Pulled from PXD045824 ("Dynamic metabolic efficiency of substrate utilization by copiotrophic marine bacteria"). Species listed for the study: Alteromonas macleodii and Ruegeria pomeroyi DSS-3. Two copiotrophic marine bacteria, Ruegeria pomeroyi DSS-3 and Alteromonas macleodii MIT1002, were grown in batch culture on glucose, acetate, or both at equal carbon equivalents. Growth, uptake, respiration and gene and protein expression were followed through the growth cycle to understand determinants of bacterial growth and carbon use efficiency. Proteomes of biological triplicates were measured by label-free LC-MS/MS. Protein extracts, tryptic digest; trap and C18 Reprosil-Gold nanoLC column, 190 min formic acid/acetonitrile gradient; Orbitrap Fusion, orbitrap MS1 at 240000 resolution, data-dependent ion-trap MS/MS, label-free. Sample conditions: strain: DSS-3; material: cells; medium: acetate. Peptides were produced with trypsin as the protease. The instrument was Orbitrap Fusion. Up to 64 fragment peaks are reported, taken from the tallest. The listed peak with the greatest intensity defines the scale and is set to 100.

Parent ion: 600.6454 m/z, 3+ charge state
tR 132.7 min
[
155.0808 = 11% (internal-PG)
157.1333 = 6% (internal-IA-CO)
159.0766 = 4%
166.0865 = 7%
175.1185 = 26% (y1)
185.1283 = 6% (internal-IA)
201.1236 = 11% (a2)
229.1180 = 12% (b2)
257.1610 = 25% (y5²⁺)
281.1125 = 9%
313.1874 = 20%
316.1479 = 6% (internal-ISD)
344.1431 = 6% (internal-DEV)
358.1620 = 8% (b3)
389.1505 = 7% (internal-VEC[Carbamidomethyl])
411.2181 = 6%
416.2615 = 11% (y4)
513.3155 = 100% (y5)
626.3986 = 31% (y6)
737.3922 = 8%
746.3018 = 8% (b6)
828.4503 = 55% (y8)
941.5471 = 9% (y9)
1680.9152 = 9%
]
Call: LDEVEC[Carbamidomethyl]IISDLPGIAR (99%)
Modifications: carbamidomethylation on C6 | Calculated mass: 1798.9135 Da | Mass error: +0.5 ppm | Matched intensity: 84% | Backbone bonds with an ion: 9 of 15 | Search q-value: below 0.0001 | Source protein: Glutamine synthetase family protein (SPO1300, Q5LTW2) | Order not fixed by the main ion series: L1-D2, V4-C6, S9-D10, G13-A15